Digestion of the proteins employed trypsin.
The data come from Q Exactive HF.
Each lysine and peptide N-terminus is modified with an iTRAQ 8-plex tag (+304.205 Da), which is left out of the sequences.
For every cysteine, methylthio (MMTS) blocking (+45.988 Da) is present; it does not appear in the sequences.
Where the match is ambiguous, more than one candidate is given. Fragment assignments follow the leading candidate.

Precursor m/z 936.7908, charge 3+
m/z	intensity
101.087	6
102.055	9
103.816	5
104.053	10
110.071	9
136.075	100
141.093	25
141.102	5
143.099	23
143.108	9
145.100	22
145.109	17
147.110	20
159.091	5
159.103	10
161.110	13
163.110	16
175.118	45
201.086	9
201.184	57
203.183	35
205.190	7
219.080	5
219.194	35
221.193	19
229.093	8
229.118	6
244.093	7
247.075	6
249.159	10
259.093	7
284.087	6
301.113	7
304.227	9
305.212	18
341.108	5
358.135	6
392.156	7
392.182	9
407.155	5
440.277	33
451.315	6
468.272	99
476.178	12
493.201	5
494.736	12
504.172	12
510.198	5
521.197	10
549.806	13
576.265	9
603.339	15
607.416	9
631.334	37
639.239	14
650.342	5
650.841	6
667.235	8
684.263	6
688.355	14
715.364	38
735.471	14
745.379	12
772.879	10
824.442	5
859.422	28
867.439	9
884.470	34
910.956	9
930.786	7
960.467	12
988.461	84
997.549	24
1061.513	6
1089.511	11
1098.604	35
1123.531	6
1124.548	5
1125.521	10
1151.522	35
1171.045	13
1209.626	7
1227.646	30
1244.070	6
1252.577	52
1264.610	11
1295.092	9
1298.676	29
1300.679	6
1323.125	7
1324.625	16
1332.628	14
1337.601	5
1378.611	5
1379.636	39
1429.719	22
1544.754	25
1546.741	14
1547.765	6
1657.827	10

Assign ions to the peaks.
y1: 175.118
y2: 607.416
y3: 735.471
y4: 884.470
y5: 997.549
y6: 1098.604
y6^2+: 549.806
y7: 1227.646
y8: 1298.676
y9: 1429.719
y9^2+: 715.364
y10: 1544.754
y10^2+: 772.879
y11: 1657.827
y12^2+: 910.956
y16^2+: 1089.511
y17^2+: 1171.045
b1: 468.272
b2: 631.334
b3: 688.355
b4: 745.379
b5: 859.422
b6: 988.461
b7: 1151.522
b8: 1264.610
b9: 1379.636
y4-NH3: 867.439
y7-H2O: 1209.626
a1: 440.277
a2: 603.339
a6: 960.467
a7: 1123.531
precursor-H2O^3+: 930.786
int AE: 201.086
int DM-CO: 219.080
int GGN: 229.093
int ID: 229.118
int NE: 244.093
int DM: 247.075
int GNE: 301.113
int GGNE: 358.135
int YGGN: 392.156
int YID: 392.182
int NEY: 407.155
imm E: 102.055
imm M: 104.053
imm Y: 136.075
tag ion: 305.212

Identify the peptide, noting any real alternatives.
YYGGNEYIDMAETLCQKR, very strong, 99%

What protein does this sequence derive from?
Serine hydroxymethyltransferase (LOC123096060, A0A0C4BJE5), residues 104 to 121 (shared; other genes: 1).